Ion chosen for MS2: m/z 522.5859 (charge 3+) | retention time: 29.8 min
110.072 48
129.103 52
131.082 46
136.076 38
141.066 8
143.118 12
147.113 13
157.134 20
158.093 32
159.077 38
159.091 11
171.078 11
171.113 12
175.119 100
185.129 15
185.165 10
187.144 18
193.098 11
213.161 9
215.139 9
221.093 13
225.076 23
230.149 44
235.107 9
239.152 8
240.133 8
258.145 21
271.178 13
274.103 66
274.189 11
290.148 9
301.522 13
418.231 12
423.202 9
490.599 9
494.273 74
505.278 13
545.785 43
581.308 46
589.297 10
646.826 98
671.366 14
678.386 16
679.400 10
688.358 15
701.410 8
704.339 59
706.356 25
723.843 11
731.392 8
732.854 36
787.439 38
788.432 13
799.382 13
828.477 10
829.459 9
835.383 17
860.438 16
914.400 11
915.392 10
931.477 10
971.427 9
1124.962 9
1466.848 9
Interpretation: TGDMAVREPDGYVR (0.99)
Calculated monoisotopic mass: 1564.7304 Da | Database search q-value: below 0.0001 | Measured neutral mass: 1564.736 Da | Residues the ladder does not order: V6-R7, P9-D10, G11-Y12
Assigned peaks:
175.119,y1
274.189,y2
494.273,y4
706.356,y6
835.383,y7
545.785,y9++
581.308,y10++
646.826,y11++
704.339,y12++
732.854,y13++
159.077,b2
274.103,b3
158.093,y1-NH3
723.843,y13-H2O++
141.066,b2-H2O
131.082,a2
143.118,AV-CO internal
171.113,AV internal
193.098,GY-CO internal
221.093,GY internal
136.076,imm Y

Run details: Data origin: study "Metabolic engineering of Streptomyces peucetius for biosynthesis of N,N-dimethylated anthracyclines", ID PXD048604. organism=Streptomyces peucetius subsp. caesius. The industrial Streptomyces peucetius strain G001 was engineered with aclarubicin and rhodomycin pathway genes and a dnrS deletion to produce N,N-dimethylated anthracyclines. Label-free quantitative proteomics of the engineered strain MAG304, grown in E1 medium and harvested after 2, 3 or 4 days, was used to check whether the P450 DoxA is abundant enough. Proteolytic enzyme: trypsin. The spectra come from Q Exactive HF, and fragmentation was by HCD.